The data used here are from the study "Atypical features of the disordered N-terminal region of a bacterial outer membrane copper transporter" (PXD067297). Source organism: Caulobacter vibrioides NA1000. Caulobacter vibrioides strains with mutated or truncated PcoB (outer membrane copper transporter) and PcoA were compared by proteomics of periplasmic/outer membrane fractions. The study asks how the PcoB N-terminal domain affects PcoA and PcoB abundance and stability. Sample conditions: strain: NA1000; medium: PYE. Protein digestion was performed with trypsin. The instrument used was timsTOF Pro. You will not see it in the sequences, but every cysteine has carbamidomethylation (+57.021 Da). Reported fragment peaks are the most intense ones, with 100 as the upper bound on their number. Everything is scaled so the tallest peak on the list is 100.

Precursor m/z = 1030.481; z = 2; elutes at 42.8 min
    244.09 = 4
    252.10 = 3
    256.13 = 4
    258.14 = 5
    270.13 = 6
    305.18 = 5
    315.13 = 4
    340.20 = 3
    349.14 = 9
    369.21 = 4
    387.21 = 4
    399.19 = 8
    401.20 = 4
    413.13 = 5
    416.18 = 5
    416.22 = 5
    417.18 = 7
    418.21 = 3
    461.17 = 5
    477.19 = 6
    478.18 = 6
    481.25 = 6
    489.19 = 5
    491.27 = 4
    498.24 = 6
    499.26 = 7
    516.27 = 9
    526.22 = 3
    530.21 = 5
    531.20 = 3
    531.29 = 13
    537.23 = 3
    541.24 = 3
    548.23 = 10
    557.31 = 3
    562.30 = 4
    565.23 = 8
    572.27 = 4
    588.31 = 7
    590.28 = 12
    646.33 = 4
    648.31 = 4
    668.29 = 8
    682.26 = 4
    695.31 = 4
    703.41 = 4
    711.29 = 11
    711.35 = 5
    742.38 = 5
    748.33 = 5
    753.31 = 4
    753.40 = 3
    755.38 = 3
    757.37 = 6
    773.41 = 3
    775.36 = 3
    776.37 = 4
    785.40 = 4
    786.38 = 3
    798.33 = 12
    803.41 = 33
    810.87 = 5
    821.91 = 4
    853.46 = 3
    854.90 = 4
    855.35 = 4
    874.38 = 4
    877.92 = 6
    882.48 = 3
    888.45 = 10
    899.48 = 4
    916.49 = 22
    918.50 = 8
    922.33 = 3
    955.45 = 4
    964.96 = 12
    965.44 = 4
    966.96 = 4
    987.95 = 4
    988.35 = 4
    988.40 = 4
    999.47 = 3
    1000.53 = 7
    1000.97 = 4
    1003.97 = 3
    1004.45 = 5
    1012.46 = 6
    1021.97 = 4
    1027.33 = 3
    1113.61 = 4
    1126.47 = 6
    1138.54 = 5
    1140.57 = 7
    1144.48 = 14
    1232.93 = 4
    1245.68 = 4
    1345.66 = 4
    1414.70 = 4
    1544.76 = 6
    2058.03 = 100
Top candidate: NATVGFNVIGTTSSYAQDTN
Est. probability: 0.90
Modified residues: none | Monoisotopic mass: 2058.9494 Da | Explained intensity: 26% | Neutral mass: 2058.947 Da | Cleavage: one end was not made by the enzyme | Residues the ladder does not order: N1-F6, N7-V8, G10-S13, D18-N20
Peaks accounted for: 803.41 b8 | 916.49 b9 | 1144.48 y11 | 590.28 b6 | 798.33 y7 | 711.29 y6 | 548.23 y5 | 349.14 y3 | 1126.47 y11-H2O | 477.19 y4 | 416.18 int(AQDT) | 530.21 y5-H2O | 785.40 b8-H2O | 899.48 b9-NH3 | 1021.97 precursor-NH3 2+ | 315.13 int(AQD) | 562.30 a6 | 786.38 b8-NH3 | 531.20 y5-NH3